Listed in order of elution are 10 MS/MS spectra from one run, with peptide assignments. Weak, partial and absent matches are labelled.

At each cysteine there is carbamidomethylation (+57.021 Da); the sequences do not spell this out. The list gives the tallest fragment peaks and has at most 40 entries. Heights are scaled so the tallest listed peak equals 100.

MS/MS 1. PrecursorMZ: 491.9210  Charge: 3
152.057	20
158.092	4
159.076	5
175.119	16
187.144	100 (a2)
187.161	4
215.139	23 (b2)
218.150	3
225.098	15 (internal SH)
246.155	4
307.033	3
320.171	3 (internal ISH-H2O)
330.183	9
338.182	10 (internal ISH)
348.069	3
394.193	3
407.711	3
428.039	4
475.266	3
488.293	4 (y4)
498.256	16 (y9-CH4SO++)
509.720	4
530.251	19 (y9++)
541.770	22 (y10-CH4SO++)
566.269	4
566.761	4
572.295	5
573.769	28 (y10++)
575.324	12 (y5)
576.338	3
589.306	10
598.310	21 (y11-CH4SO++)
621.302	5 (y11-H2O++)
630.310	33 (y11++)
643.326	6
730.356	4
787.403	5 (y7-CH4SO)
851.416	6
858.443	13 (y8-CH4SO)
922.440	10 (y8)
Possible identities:
  TLISHAM[Oxidation]ESGQRK - confident, 99%
Mods: oxidation on M7
Precursor error: +0.4 ppm
Source protein: Sulfur oxidation Z protein (soxZ, Q5LUQ8)
Position in protein: 25-37
Observed mass: 1472.741 Da

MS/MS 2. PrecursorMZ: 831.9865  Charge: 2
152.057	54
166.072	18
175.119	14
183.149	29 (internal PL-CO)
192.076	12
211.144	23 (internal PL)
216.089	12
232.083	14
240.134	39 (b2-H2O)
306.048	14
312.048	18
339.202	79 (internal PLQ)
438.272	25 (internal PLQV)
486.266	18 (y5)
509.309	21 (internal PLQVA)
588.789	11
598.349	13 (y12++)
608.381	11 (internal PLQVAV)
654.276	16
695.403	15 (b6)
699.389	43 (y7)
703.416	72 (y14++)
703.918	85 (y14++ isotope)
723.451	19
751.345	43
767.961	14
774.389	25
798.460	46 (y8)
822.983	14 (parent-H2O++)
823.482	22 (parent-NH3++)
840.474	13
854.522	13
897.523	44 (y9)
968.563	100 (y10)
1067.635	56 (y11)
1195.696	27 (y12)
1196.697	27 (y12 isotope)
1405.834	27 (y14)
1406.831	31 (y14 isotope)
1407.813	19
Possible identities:
  EKPLQVAVVGRPNAGK - confident, 99%
Mods: none
Precursor error: +0.5 ppm
Source protein: GTPase Der (der, Q5LR04)
Position in protein: 200-215
Observed mass: 1661.958 Da

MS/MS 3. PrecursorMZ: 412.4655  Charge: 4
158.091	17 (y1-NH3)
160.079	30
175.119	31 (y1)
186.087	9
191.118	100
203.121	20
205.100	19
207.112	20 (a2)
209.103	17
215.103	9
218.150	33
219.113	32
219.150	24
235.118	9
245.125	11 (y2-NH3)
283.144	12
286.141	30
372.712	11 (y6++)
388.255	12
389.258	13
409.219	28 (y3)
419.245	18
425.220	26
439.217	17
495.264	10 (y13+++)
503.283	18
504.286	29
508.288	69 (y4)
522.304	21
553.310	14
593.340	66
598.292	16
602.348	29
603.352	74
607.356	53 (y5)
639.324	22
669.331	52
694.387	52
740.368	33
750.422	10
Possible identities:
  YAQRPTDAHVVFSR - probable, 90%
Mods: none
Precursor error: +0.2 ppm
Source protein: Ribosome hibernation promoting factor (hpf, Q5LWN3)
Position in protein: 31-44
Observed mass: 1645.833 Da

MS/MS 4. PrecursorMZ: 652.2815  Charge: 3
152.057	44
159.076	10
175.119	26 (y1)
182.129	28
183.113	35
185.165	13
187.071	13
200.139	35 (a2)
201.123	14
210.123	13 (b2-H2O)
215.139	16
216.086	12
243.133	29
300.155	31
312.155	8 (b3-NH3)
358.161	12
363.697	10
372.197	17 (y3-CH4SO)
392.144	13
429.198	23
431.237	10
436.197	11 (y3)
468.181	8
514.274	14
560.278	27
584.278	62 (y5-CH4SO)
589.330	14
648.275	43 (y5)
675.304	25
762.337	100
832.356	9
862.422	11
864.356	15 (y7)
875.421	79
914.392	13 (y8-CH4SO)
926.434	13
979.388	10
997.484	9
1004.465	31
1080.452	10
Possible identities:
  QVTGGFSYHNTDPDNM[Oxidation]R - probable, 90%
Mods: oxidation on M16
Precursor error: -2.5 ppm
Source protein: Oxidoreductase, Gfo/Idh/MocA family (SPO0865, Q5LV37)
Position in protein: 153-169
Observed mass: 1953.823 Da
Probably mixed in: ADLELSDEQQR [z=2] - b2 187.071, b3 300.155, b4 429.198, y3 431.237, y4 560.278, y5 675.304, y6 762.337, y7 875.421, y8 1004.465

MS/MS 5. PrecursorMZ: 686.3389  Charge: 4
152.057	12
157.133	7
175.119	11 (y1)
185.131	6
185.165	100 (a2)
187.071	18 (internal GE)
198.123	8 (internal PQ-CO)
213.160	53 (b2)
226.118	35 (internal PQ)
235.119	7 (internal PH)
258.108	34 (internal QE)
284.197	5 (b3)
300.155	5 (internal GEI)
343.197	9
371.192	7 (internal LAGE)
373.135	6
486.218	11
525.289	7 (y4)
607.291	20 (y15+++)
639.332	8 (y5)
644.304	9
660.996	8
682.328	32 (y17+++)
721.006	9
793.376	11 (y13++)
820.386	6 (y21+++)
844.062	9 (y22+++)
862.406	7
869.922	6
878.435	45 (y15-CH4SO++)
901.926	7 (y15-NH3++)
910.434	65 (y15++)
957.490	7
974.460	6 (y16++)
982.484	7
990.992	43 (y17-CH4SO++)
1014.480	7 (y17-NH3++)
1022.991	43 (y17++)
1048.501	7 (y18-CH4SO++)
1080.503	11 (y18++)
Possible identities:
  VLAGEIDPQPHSGRQEM[Oxidation]LENHVNR - probable, 90%
Mods: oxidation on M17
Precursor error: -1.4 ppm
Source protein: Xylose isomerase (xylA, Q5LV46)
Position in protein: 409-432
Observed mass: 2741.326 Da

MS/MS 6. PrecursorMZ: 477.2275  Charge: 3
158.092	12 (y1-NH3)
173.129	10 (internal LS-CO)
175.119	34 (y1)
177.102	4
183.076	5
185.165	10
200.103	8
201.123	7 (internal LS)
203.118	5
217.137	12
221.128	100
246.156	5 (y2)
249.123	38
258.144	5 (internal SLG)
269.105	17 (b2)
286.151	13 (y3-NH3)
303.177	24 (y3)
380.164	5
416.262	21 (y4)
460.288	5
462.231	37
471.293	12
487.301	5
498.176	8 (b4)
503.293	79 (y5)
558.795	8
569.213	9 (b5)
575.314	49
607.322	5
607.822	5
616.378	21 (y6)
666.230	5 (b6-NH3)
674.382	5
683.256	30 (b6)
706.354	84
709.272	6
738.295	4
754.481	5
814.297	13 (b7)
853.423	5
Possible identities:
  MHNDANMLSLGAR - likely, 70%
  MHNDANMLSIGAR - unlikely, 25%
The sequence fits with Ile and with Leu.
Observed mass: 1428.661 Da
Probably mixed in: VISGMEHVDAITR [z=3] - y4 460.288, y5 575.314, y6 674.382, b8 853.423

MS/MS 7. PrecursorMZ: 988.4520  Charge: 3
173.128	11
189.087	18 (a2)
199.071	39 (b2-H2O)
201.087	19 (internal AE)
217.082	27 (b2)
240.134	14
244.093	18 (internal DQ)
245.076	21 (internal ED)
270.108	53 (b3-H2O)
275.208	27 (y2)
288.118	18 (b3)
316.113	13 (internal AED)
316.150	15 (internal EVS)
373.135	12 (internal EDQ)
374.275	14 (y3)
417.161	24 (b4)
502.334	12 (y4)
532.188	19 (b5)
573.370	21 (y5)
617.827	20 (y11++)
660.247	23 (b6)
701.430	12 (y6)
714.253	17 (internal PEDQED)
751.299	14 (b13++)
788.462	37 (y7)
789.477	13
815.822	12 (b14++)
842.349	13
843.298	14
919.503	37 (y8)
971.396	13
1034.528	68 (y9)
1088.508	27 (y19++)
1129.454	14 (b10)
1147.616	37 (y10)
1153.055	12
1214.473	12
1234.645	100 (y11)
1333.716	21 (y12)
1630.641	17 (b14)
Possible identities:
  DTAEDQKPEDQEDEVSLDMSQAQVKK - confident, 99%
Mods: none
Precursor error: -0.3 ppm
Source protein: RNA polymerase sigma factor RpoD (rpoD, Q5LSL7)
Position in protein: 5-30
Observed mass: 2962.334 Da

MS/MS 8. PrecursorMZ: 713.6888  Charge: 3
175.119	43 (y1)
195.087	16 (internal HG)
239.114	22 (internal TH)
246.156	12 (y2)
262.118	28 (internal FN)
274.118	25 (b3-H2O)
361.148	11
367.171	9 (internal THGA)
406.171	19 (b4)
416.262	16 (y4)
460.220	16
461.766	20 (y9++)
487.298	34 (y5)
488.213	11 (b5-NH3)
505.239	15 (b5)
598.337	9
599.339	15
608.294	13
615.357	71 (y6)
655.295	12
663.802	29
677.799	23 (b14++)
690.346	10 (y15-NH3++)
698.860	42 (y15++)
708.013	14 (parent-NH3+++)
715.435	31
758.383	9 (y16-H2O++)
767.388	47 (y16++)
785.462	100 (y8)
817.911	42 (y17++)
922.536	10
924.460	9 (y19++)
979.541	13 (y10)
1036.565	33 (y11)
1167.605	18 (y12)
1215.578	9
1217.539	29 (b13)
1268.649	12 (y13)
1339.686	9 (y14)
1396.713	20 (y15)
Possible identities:
  GSFNVTHGATMGGHAVQAAVAR - confident, 99%
Mods: none
Precursor error: +0.3 ppm
Source protein: acetyl-CoA C-acyltransferase (SPO0773, Q5LVC9)
Position in protein: 20-41
Observed mass: 2138.045 Da

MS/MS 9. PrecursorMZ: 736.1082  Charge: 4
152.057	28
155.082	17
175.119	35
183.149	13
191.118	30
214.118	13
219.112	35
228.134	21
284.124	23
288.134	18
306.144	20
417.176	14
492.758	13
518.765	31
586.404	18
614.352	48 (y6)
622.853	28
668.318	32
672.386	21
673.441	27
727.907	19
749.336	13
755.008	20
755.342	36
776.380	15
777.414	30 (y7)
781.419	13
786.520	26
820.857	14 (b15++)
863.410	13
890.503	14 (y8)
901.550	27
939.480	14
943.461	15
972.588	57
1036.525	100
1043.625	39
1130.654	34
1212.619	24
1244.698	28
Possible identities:
  DSGDYKDHVMHVANAPGEKIYPGELAK - possible, 60%
Observed mass: 2940.404 Da

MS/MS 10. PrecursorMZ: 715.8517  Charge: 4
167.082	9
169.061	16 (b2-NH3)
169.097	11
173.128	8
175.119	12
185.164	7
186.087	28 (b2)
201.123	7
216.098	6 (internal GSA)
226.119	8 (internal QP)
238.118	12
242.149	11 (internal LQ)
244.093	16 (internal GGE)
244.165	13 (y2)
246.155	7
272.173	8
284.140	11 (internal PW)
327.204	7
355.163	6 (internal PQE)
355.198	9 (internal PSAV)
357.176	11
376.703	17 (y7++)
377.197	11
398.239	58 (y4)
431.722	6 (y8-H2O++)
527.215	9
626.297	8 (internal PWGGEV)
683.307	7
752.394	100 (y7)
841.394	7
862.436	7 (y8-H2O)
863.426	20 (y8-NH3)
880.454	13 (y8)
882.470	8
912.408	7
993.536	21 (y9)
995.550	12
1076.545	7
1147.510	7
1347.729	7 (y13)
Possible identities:
  GQPWGGEVGSAAANSGSPSAVLQPQEPGPK - possible, 60%
Observed mass: 2859.378 Da

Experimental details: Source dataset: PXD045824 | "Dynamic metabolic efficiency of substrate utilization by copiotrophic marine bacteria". Species in the dataset: Alteromonas macleodii and Ruegeria pomeroyi DSS-3. Conditions of this sample: strain: DSS-3; material: cells; medium: glucose + acetate. The sample was digested using trypsin. Instrument | Orbitrap Fusion.